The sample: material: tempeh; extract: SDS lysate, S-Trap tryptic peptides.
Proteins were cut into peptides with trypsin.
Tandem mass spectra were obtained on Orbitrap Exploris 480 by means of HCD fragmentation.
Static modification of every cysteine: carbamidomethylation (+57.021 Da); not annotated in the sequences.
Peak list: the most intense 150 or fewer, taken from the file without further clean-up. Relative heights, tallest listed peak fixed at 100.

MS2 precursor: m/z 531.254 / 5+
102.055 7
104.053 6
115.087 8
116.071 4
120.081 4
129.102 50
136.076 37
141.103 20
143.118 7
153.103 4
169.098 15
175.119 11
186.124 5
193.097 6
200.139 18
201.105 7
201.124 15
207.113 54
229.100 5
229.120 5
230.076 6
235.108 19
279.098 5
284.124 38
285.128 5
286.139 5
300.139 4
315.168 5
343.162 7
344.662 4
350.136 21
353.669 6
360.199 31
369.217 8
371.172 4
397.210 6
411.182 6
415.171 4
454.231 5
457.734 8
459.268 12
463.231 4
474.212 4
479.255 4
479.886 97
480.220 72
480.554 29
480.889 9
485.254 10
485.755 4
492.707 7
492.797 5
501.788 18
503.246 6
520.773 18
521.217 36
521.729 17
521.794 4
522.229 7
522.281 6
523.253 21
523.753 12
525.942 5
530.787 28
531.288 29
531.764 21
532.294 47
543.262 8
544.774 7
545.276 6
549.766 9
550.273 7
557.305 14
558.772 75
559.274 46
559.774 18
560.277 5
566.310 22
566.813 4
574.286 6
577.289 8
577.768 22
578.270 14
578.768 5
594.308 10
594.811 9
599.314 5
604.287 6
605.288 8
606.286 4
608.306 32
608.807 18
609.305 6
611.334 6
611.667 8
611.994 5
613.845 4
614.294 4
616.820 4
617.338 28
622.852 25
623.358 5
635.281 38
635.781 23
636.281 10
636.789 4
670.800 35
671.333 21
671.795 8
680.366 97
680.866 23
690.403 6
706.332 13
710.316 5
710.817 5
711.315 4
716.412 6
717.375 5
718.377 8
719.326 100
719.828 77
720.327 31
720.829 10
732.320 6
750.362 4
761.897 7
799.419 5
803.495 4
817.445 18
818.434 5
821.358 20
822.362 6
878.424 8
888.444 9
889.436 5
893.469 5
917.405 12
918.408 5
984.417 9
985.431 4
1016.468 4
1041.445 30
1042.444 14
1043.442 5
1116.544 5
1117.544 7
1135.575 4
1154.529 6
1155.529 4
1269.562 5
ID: AKTSDAKDPMAVPADLGYDENCKR, probability 0.99
Calculated mass: 2651.2320 Da
Share of listed intensity explained: 54%
Backbone bonds with an ion: 16 of 23
Observed mass: 2651.234 Da
Order taken from the database: A1-K2, T3-D5, K7-P9, N21-K23
Assigned peaks: 719.33 is y12(2+) | 479.89 is y12(3+) | 719.83 is y12(2+) M+1 | 558.77 is b11(2+) | 480.22 is y12(3+) M+1 | 559.27 is y4-H2O | 635.28 is y10(2+) | 284.12 is internal PAD | 136.08 is Y immonium | 670.80 is y11(2+) | 608.31 is b12(2+) | 720.33 is y12(2+) M+2 | 1041.45 is y8 | 480.55 is y12(3+) M+2 | 635.78 is y10(2+) M+1 | 577.77 is y9(2+) | 523.25 is b10(2+) | 821.36 is y6 | 141.10 is internal PA-CO | 608.81 is b12(2+) M+1 | 200.14 is b2 | 169.10 is internal PA | 201.12 is internal DL-CO | 1042.44 is y8 M+1 | 578.27 is y9(2+) M+1 | 706.33 is y5 | 523.75 is b10(2+) M+1 | 175.12 is y1 | 720.83 is y12(2+) M+3 | 636.28 is y10(2+) M+2 | 549.77 is b11-H2O(2+) | 480.89 is y12(3+) M+3 | 984.42 is y7 | 577.29 is y4 | 457.73 is b9(2+) | 102.06 is E immonium | 550.27 is b11-H2O(2+) M+1 | 201.11 is internal PM-CO | 574.29 is b6 | 503.25 is b5 | 1154.53 is y9 | 353.67 is y5(2+) | 104.05 is M immonium | 822.36 is y6 M+1 | 609.31 is b12(2+) M+2 | 411.18 is y6(2+) | 397.21 is internal PADL | 710.82 is y12-NH3(2+) | 1043.44 is y8 M+2 | 229.10 is internal PM | 286.14 is internal DLG | 454.23 is internal PADLG | 315.17 is internal DAK | 578.77 is y9(2+) M+2 | 710.32 is y12-H2O(2+) | 1269.56 is y10 | 1116.54 is b11 | 285.13 is internal PAD M+1 | 229.12 is internal DL | 279.10 is internal YD | 560.28 is y4-H2O M+1 | 711.32 is y12-NH3(2+) M+1 | 344.66 is y5-H2O(2+) | 1155.53 is y9 M+1 | 300.14 is internal PMA
Probably mixed in: AYDLEGKTVGTVGAGR, charge 3, m/z 531.95; its peaks: 235.11 is b2 | 350.14 is b3 | 360.20 is y4 | 459.27 is y5 | 617.34 is y7 | 878.42 is b8